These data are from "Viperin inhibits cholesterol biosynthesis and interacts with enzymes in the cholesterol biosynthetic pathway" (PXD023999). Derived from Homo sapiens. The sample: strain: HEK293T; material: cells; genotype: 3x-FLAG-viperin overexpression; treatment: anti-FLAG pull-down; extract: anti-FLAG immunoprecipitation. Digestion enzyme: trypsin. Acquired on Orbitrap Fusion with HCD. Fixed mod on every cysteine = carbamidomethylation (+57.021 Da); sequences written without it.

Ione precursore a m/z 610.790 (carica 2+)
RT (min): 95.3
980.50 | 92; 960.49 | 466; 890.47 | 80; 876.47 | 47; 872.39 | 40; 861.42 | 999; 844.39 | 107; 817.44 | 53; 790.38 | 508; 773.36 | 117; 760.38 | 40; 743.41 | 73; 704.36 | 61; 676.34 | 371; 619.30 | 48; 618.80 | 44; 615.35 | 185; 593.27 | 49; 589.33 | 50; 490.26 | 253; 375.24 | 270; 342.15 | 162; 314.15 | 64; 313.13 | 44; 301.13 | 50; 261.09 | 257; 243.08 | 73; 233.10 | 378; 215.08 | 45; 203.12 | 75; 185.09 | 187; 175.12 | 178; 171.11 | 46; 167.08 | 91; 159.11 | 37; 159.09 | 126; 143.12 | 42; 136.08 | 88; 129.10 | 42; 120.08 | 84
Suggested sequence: EMVANWDSLR
How sure: secure
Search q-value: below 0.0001; Protein match: Leucine--tRNA ligase, cytoplasmic (LARS1, Q9P2J5); Residues: 776-785; Protein's organism: Homo sapiens; Precursor neutral mass: 1219.565 Da; Order not fixed by the main ion series: E1-M2, S8-L9
Labelled peaks: {"int. VA-CO": 143.12, "imm. W": 159.09, "int. VA": 171.11, "y1+": 175.12, "a2+": 233.10, "b2-H2O+": 243.08, "b2+": 261.09, "int. NW": 301.13, "b3-H2O+": 342.15, "y3+": 375.24, "y4+": 490.26, "y5+": 676.34, "y6-NH3+": 773.36, "y6+": 790.38, "y7-NH3+": 844.39, "y7+": 861.42, "y8+": 960.49}